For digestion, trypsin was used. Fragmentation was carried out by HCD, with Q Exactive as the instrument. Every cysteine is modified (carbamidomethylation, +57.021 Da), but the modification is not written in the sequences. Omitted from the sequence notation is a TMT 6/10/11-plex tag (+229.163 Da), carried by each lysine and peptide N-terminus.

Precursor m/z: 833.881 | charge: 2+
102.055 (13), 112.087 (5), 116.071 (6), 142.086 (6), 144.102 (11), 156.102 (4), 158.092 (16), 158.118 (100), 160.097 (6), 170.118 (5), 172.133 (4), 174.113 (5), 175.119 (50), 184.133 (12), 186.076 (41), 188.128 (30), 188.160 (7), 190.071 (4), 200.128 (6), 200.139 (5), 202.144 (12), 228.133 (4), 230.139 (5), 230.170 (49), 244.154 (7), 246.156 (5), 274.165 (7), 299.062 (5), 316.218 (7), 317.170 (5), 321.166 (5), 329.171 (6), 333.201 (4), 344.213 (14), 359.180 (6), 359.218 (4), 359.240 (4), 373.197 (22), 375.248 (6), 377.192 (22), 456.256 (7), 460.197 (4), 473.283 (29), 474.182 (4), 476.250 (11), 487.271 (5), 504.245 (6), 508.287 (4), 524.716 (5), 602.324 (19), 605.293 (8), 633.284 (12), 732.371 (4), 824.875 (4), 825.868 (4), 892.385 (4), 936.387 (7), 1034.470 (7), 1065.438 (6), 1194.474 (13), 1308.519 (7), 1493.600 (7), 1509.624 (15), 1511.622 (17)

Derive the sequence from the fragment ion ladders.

The precursor has m/z 833.881 and charge 2+, which gives a neutral mass of 1665.747 Da.

The y series is read from the C-terminus and starts from water plus a proton (19.018):
y1 175.119: +156.101 = R
y2 246.156: +71.037 = A
y3 359.240: +113.084 = L/I
y4 473.283: +114.043 = N
y5 602.324: +129.041 = E
y ion 1034.470: +432.146 = residues not identified by this step
Subtract the last y ion from the whole peptide (MH+): 632.28 = residues not identified by this step

The b ions, taken from the N-terminus, build up from a proton (1.007):
b1 344.213: +343.206 = N with the terminal +229.16
b2 504.245: +160.032 = C(+57.02)
b3 633.284: +129.039 = E
b ion 936.387: +303.103 = residues not identified by this step
b ion 1065.438: +129.051 = E
b ion 1194.474: +129.036 = E
b ion 1308.519: +114.045 = N
MH+ less water exceeds the last b ion by 340.23, corresponding to residues not identified by this step

Result: NCE{303.103}EENLAR, incomplete where a mass is shown. Mass does not tell L from I, so L stands for either.

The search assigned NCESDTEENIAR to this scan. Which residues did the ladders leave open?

SDT accounts for the 303.103 gap (calc. 303.107).
Total: 1665.747 Da calculated, 1665.747 Da from the precursor.

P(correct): 0.99
Fragment ions: E immonium (102.055) | R-NH3 immonium (112.087) | y1-NH3 (158.092) | y1 (175.119) | tag ion (230.170) | y2 (246.156) | a1 (316.218) | b1 (344.213) | y3 (359.240) | y4-NH3 (456.256) | y4 (473.283) | internal-TEEN (474.182) | a2 (476.250) | b2 (504.245) | y5 (602.324) | a3 (605.293) | b3 (633.284) | precursor-H2O(2+) (824.875) | b6 (936.387) | y9 (1034.470) | b7 (1065.438) | b8 (1194.474) | b9 (1308.519)